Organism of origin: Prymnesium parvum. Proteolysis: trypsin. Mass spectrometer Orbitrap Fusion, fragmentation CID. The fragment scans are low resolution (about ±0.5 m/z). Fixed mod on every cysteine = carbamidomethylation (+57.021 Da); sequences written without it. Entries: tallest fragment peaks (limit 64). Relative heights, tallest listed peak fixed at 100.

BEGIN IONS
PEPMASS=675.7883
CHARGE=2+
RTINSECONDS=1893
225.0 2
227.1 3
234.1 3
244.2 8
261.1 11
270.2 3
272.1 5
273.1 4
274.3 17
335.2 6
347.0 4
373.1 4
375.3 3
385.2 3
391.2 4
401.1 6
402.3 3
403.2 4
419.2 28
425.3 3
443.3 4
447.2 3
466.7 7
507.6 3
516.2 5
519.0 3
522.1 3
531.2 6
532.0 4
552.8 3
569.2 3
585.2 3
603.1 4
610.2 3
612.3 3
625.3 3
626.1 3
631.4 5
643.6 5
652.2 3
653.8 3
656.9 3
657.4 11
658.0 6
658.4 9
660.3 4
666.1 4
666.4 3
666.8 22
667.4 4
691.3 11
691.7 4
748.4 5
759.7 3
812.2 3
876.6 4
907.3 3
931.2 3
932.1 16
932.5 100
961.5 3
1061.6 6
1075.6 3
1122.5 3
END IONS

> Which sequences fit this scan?
1. ASMEPSGPSCATR: very strong, 99%

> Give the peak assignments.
{"y6": 691.3, "y7": 748.4, "y9": 932.5, "y10": 1061.6, "b4": 419.2, "b5": 516.2, "b6": 603.1, "b7": 660.3, "b11": 1075.6, "b3-H2O": 272.1, "b4-H2O": 401.1, "b6-H2O": 585.2, "a4": 391.2, "parent-H2O^2": 666.8}

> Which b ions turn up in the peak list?
b4, b5, b6, b7 and b11.

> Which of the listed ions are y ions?
y6, y7, y9 and y10.

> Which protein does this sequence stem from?
Transmembrane protein (AB1Y20_015542, A0AB34JYS9), residues 351 to 363.